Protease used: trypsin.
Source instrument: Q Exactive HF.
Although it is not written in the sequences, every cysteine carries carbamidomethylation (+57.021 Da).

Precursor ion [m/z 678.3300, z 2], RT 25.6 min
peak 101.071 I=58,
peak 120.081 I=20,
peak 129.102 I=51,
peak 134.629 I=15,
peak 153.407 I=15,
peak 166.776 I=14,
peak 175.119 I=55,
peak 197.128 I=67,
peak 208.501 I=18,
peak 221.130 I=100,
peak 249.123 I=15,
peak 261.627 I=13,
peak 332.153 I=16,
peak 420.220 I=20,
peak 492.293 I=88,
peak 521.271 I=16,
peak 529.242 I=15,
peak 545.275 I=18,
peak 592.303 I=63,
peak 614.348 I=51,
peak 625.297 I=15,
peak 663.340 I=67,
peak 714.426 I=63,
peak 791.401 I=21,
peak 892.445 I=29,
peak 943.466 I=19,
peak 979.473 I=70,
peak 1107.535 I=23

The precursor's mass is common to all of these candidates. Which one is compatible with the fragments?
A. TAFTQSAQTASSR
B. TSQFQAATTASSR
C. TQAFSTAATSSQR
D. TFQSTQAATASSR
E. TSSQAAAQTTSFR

TFQSTQAATASSR (D). b and y ions with a match: 3 for A, 4 for B, 1 for C, 10 for D and 1 for E.

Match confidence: 0.99
What each peak is: y(1) at 175.12 | y(4) at 420.22 | y(5) at 521.27 | y(6) at 592.30 | y(7) at 663.34 | y(8) at 791.40 | y(9) at 892.45 | y(10) at 979.47 | y(11) at 1107.54 | b(2) at 249.12 | y(3)-NH3 at 332.15 | y(11)-H2O++ at 545.28 | a(2) at 221.13 | imm. Q at 101.07 | imm. F at 120.08